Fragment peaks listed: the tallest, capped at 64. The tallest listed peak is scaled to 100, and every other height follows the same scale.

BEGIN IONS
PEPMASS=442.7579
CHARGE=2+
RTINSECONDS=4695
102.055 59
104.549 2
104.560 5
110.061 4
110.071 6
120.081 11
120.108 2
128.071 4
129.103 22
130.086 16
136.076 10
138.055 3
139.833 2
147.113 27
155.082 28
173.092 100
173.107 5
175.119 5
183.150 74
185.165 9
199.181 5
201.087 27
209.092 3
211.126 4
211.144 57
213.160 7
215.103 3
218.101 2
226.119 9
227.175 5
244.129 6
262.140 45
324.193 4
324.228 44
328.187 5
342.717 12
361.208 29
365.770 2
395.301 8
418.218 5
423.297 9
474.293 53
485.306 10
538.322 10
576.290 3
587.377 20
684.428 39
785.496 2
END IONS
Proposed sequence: AEPILVDK
How sure: 0.99
Theoretical neutral mass: 883.5015 Da | Intensity explained: 83% | Cleavages seen: 6 of 7 | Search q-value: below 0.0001 | Organism: Bordetella bronchiseptica
Fragment assignments: 102.06 (imm. E) | 129.10 (y(1)-H2O) | 130.09 (y(1)-NH3) | 147.11 (y(1)) | 173.09 (a(2)) | 183.15 (int(PI-CO)) | 185.17 (int(LV-CO)) | 199.18 (int(IL-CO)) | 201.09 (b(2)) | 211.14 (int(PI)) | 213.16 (int(LV)) | 215.10 (int(VD)) | 227.18 (int(IL)) | 244.13 (y(2)-H2O) | 262.14 (y(2)) | 324.23 (int(PIL)) | 328.19 (int(LVD)) | 342.72 (y(6)(2+)) | 361.21 (y(3)) | 423.30 (int(PILV)) | 474.29 (y(4)) | 538.32 (int(PILVD)) | 587.38 (y(5)) | 684.43 (y(6))

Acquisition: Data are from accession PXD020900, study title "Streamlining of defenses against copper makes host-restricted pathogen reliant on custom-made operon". The sample derives from Bordetella bronchiseptica. Recorded for this sample: material: cells; medium: Stainer-Scholte medium. The proteins were cleaved with trypsin. Instrument of acquisition: Q Exactive.